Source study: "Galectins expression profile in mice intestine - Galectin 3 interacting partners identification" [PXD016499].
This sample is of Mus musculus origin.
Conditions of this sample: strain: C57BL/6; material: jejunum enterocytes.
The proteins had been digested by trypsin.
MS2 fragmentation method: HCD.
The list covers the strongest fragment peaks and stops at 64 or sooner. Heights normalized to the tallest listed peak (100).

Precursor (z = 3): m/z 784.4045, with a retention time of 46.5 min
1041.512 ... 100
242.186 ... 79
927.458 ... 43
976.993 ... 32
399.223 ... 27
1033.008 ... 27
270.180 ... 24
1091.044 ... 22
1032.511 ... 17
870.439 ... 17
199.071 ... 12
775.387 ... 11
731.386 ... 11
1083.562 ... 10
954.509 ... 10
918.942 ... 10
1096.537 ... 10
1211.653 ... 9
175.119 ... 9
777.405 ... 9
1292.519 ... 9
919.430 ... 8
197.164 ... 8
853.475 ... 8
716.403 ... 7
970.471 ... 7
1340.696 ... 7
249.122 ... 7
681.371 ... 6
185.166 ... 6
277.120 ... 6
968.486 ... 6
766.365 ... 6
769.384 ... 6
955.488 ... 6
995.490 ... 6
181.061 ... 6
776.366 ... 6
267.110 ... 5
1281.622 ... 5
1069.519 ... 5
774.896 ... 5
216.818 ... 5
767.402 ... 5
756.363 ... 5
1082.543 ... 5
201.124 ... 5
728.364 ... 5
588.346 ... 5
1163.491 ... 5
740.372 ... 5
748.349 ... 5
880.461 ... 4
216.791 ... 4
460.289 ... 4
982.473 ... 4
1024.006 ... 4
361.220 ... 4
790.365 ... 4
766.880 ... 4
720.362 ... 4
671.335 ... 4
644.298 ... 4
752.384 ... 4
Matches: {"[Carbamidomethyl]-LVEVNGENVEKETHQQVVSR": "moderate, 80%"}
Ion assignments: 175.119 = y1, 242.186 = a2, 270.180 = b2, 361.220 = y3, 399.223 = b3, 460.289 = y4, 588.346 = y5, 716.403 = y6, 777.405 = y13 2+, 853.475 = y7, 870.439 = y15 2+, 918.942 = y16-NH3 2+, 927.458 = y16 2+, 954.509 = y8, 968.486 = y17-NH3 2+, 976.993 = y17 2+, 1032.511 = y18-H2O 2+, 1033.008 = y18-NH3 2+, 1041.512 = y18 2+, 1082.543 = y19-NH3 2+, 1083.562 = y9, 1091.044 = y19 2+, 1211.653 = y10, 1340.696 = y11